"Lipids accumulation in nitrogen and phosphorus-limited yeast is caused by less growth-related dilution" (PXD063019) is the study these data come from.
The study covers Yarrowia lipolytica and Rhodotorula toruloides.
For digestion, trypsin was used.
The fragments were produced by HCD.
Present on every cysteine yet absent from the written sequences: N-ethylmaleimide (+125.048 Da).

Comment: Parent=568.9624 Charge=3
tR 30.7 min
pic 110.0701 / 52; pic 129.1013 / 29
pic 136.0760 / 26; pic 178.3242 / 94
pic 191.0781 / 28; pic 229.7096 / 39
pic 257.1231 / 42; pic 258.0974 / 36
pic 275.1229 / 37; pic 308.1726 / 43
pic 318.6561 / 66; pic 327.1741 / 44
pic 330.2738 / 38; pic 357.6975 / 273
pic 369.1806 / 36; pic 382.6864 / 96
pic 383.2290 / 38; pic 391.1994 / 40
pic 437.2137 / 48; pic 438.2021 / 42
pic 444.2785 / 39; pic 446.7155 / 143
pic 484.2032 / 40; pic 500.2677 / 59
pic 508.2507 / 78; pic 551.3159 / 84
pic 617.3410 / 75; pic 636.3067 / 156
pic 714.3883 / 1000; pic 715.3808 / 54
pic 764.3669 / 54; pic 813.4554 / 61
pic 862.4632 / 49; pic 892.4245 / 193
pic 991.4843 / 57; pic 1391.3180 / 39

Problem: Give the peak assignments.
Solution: [(110.0701, "immonium H"), (257.1231, "int(QQ)"), (308.1726, "b3"), (318.6561, "b6(2+)"), (357.6975, "y7(2+)"), (382.6864, "b7(2+)"), (437.2137, "b4"), (438.2021, "b8-NH3(2+)"), (446.7155, "b8(2+)"), (508.2507, "b5"), (617.3410, "y6"), (636.3067, "b6"), (714.3883, "y7"), (764.3669, "b7"), (813.4554, "y8"), (892.4245, "b8"), (991.4843, "b9")]

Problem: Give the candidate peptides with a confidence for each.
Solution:
* GHLEAQQQVPGAQSVR | very high

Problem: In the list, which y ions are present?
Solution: y6, y7 and y8.